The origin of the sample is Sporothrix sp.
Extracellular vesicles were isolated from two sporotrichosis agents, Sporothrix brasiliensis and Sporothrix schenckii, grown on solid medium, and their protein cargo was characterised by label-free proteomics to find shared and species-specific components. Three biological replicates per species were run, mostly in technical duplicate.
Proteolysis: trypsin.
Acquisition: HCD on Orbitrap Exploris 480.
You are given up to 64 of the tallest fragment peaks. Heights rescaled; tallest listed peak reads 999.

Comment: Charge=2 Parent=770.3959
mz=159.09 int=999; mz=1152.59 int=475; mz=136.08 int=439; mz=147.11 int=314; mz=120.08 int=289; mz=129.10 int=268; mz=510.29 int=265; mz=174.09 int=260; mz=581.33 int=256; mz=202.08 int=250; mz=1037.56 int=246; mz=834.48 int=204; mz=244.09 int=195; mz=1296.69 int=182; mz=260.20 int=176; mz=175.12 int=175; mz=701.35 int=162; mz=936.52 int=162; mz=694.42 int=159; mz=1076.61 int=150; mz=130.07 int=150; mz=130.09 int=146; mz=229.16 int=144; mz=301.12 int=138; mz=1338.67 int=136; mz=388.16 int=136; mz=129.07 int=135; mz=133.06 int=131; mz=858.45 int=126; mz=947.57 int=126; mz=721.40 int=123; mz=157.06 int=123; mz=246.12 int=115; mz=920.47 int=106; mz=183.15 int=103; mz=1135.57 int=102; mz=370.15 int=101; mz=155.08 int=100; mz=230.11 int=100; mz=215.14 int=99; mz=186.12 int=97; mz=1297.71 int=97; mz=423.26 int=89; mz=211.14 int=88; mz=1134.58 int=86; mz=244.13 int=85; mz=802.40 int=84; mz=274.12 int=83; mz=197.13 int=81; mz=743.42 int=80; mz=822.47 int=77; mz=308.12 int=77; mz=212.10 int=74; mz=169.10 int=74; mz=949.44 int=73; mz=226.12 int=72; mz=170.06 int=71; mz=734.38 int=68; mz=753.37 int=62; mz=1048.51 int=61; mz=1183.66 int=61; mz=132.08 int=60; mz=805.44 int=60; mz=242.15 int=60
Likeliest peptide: DQGYEILNGVYIR, probability 0.99
Modifications: none
Calculated monoisotopic mass: 1538.7729 Da
Error: +2.8 ppm
Bond coverage: 7 of 12
Observed mass: 1538.777 Da
Peak identities: 175.12: y1, 721.40: y6, 834.48: y7, 947.57: y8, 1076.61: y9, 1296.69: y11, 244.09: b2, 301.12: b3, 136.08: imm. Y